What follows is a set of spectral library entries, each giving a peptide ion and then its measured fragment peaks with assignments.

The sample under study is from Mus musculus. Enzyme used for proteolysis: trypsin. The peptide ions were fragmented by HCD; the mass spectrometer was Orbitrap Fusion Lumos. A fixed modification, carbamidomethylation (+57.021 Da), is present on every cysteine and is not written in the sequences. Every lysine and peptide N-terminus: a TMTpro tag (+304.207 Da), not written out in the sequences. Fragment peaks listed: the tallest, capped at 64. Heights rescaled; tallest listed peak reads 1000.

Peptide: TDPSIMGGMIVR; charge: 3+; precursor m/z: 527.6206
peak 104.0529 153 = imm. M
peak 120.0807 49
peak 136.0755 31
peak 158.0921 27 = y1-NH3
peak 167.0817 53
peak 169.1332 30
peak 175.1189 174 = y1
peak 178.2586 124
peak 189.0689 23 = int MG
peak 217.1365 37
peak 230.1698 34
peak 246.0908 88 = int MGG
peak 257.1609 45 = y2-NH3
peak 274.1874 36 = y2
peak 283.1450 20
peak 288.2035 30
peak 301.1330 49
peak 305.2145 31 = intact tag
peak 309.6749 24
peak 330.1888 24
peak 331.1800 36
peak 339.1926 26
peak 344.1870 59
peak 349.1360 24
peak 359.1747 66 = int IMGG
peak 370.2449 21 = y3-NH3
peak 377.1320 39 = int MGGM
peak 385.1942 75
peak 386.7305 37
peak 387.2716 58 = y3
peak 406.2620 78 = b1
peak 414.2169 21
peak 451.3194 50
peak 462.2190 23
peak 470.2840 35
peak 490.2149 27
peak 498.2792 63
peak 503.2812 22 = b2-H2O
peak 518.3131 39 = y4
peak 520.2864 30
peak 521.2896 751 = b2
peak 546.2870 24
peak 575.3337 204 = y5
peak 583.3691 21
peak 611.3639 38
peak 618.3391 49 = b3
peak 632.3552 1000 = y6
peak 677.3809 103 = a4
peak 686.3618 27
peak 687.2953 23
peak 687.3641 700 = b4-H2O
peak 704.3705 33
peak 705.3747 636 = b4
peak 743.4361 22
peak 746.3716 21 = y7-NH3
peak 763.3962 800 = y7
peak 790.4633 94 = a5
peak 800.4453 46 = b5-H2O
peak 818.4597 209 = b5
peak 823.4312 22
peak 876.4798 119 = y8
peak 912.5065 20
peak 940.5049 43
peak 970.4868 29
Assignment confidence: secure